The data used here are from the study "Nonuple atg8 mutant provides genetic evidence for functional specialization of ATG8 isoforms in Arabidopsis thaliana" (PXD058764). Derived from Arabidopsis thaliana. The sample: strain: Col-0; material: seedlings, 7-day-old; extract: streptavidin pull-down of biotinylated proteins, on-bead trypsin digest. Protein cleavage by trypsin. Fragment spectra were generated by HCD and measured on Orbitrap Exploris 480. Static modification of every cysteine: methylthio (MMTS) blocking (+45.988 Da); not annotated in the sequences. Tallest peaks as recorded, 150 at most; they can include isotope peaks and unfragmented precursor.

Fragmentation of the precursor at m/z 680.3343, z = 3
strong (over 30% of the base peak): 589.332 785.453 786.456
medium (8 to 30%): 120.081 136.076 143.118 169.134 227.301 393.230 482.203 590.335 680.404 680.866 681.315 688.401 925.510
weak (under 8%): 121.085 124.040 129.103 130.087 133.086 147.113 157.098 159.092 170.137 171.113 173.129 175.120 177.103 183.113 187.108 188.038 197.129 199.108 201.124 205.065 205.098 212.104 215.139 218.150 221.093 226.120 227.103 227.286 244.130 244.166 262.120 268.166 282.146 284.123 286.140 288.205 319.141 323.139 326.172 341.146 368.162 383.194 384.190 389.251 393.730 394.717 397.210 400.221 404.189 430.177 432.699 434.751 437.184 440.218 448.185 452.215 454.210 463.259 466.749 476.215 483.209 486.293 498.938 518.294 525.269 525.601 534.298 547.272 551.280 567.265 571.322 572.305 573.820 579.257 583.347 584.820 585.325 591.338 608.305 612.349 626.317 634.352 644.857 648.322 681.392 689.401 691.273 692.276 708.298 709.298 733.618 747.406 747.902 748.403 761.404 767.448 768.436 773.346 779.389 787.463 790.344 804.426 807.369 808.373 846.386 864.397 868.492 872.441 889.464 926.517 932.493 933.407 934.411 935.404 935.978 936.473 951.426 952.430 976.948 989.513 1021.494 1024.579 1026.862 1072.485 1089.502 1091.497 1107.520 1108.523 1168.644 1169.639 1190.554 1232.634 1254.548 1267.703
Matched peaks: immonium F = 120.081, immonium F+i = 121.085, int. VG-CO = 129.103, immonium Y = 136.076, int. VA-CO = 143.118, int. VG = 157.098, int. PV-CO = 169.134, int. PV-CO+i = 170.137, int. VA = 171.113, y1 = 175.120, int. GF-CO = 177.103, int. SV = 187.108, int. PV = 197.129, int. PE-CO = 199.108, int. GM(+15.99) = 205.065, int. GF = 205.098, int. NP = 212.104, int. TI = 215.139, b2 = 221.093, int. VGS-H2O = 226.120, int. PE = 227.103, int. VGS = 244.130, int. FN = 262.120, int. PVA = 268.166, int. EVG = 286.140, y2 = 288.205, int. GFN = 319.141, int. NPE-H2O = 323.139, int. PEV = 326.172, int. NPE = 341.146, b3 = 368.162, int. PEVG = 383.194, y3 = 389.251, y7^2 = 393.230, y7^2+i = 393.730, int. PVAE = 397.210, y8-CH4SO^2 = 434.751, int. NPEV = 440.218, a4 = 454.210, y8^2 = 466.749, b4 = 482.203, b4+i = 483.209, y4 = 518.294, y5-H2O = 571.322, y5-NH3 = 572.305, b5 = 579.257, y5 = 589.332, y5+i = 590.335, y5+2i = 591.338, y12-NH3^2 = 608.305, y6 = 688.401, y6+i = 689.401, b6-NH3 = 691.273, b6-NH3+i = 692.276, b6 = 708.298, b6+i = 709.298, y7-H2O = 767.448, y7-NH3 = 768.436, y7 = 785.453, y7+i = 786.456, y7+2i = 787.463, b7-NH3 = 790.344, b7 = 807.369, b7+i = 808.373, b8-H2O = 846.386, b8 = 864.397, y8-CH4SO = 868.492, y9-CH4SO = 925.510, y9-CH4SO+i = 926.517, y8 = 932.493, b9-H2O = 933.407, b9-H2O+i = 934.411, b9 = 951.426, b9+i = 952.430, y9 = 989.513, y10-CH4SO = 1024.579, b11-H2O = 1089.502, b11 = 1107.520, b11+i = 1108.523, y12-CH4SO = 1168.644, y12-CH4SO+i = 1169.639, b12-CH4SO = 1190.554, y12 = 1232.634, b12 = 1254.548, y13-CH4SO = 1267.703
Match: YGFNPEVGSVGM(+15.99)PVAETIR, probability 99%
Mods: oxidation on M12 | Molecular formula: C90H139N23O29S | Calculated monoisotopic mass: 2037.9830 Da | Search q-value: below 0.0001 | Neutral mass: 2037.981 Da | Order not fixed by the main ion series: Y1-G2